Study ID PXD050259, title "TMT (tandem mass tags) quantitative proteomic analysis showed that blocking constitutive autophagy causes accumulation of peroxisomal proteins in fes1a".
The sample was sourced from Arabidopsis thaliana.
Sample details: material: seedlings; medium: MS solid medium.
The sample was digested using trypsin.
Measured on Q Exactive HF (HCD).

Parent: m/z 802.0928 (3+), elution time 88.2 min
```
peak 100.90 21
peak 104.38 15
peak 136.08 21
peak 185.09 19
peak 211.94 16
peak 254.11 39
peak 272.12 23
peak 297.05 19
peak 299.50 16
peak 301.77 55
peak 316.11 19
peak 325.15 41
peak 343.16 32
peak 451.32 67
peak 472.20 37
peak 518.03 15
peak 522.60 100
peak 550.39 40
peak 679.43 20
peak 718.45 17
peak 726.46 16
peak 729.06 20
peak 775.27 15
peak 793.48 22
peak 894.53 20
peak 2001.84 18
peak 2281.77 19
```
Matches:
- [+42.0106]-AASAEIDAEIQQQLTNEVK[+304.2071] (99%)
Elemental formula: C96[13C]7H171N25[15N]2O38; Share of listed intensity explained: 50%; Precursor neutral mass: 2403.257 Da
Interpreted peaks: {"b2": 185.09, "b3-18": 254.11, "b3": 272.12, "internal-DAE": 316.11, "b4-18": 325.15, "b4": 343.16, "y1": 451.32, "b5": 472.20, "y2": 550.39, "y3": 679.43, "y4": 793.48, "y5": 894.53}